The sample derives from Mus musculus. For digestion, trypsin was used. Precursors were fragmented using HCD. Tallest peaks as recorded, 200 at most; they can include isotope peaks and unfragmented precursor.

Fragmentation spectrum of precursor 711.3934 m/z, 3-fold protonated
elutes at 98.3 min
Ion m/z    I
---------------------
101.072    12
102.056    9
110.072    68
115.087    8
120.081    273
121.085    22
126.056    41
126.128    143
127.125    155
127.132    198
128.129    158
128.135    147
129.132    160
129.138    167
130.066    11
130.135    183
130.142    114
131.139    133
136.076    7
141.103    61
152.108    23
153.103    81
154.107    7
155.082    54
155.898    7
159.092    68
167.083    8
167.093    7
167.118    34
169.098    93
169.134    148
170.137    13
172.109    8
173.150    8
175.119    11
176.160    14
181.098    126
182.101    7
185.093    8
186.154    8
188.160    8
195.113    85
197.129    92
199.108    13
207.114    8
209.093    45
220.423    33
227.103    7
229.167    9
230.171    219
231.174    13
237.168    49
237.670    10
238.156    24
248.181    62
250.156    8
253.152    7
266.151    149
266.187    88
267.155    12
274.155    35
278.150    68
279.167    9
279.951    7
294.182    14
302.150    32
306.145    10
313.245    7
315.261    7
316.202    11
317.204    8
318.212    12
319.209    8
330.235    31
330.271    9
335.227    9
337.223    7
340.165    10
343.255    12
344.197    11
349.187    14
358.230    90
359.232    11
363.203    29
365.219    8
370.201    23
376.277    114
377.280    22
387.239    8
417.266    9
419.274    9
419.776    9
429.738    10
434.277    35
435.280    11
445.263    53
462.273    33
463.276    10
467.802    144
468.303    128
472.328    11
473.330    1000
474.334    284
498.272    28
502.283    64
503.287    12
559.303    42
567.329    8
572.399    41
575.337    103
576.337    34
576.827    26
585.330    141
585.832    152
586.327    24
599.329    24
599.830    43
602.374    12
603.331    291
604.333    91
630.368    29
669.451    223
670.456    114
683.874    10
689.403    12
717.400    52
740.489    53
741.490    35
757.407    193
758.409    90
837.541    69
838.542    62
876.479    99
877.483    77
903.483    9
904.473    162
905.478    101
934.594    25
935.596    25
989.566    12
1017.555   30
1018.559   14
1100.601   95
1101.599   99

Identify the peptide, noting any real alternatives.
[+229.1629]-QSGTPGFLT[+79.9663]PPAPVPK[+229.1629]
Assignment confidence: confident, 99%

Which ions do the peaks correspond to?
473.330 = y2, 603.331 = b4, 474.334 = y2+i, 120.081 = imm F, 669.451 = y4, 230.171 = intact tag, 127.132 = reporter, 757.407 = b6, 130.135 = reporter, 129.138 = reporter, 904.473 = b7, 129.132 = reporter, 128.129 = reporter, 127.125 = reporter, 266.151 = internal PPA, 169.134 = internal PV-CO, 128.135 = reporter, 467.802 = y7^2, 126.128 = reporter, 131.139 = reporter, 468.303 = y7^2+i, 181.098 = internal TP-H2O, 130.142 = reporter, 670.456 = y4+i, 376.277 = y1, 575.337 = a4, 905.478 = b7+i, 1101.599 = b9-H3PO4+i, 876.479 = a7, 1100.601 = b9-H3PO4, 169.098 = internal PA, 197.129 = internal PV, 604.333 = b4+i, 758.409 = b6+i, 358.230 = b1, 195.113 = internal PP, 877.483 = a7+i, 837.541 = y6, 502.283 = b3, 838.542 = y6+i, 141.103 = internal PA-CO, 155.082 = internal PG, 445.263 = b2, 740.489 = y5, 237.168 = y2^2, 572.399 = y3, 741.490 = y5+i, 167.118 = internal PP-CO, 576.337 = a4+i, 462.273 = internal PPAPV, 302.150 = internal PGF, 330.235 = a1, 1017.555 = b8, 363.203 = internal PPAP, 935.596 = y7+i, 934.594 = y7, 121.085 = imm F+i, 377.280 = y1+i, 294.182 = internal PVP, 1018.559 = b8+i, 199.108 = internal TP, 231.174 = intact tag+i, 170.137 = internal PV-CO+i, 101.072 = imm Q, 989.566 = a8, 267.155 = internal PPA+i, 503.287 = b3+i, 359.232 = b1+i, 463.276 = internal PPAPV+i, 237.670 = y2^2+i, 417.266 = a2, 419.274 = y6^2, 335.227 = y4^2, 419.776 = y6^2+i, 365.219 = internal PAPV, 182.101 = internal TP-H2O+i

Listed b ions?
b1, b2, b3, b4, b6, b7 and b8.

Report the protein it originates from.
Serine/threonine-protein kinase WNK1 (Wnk1, P83741), residues 9 to 24.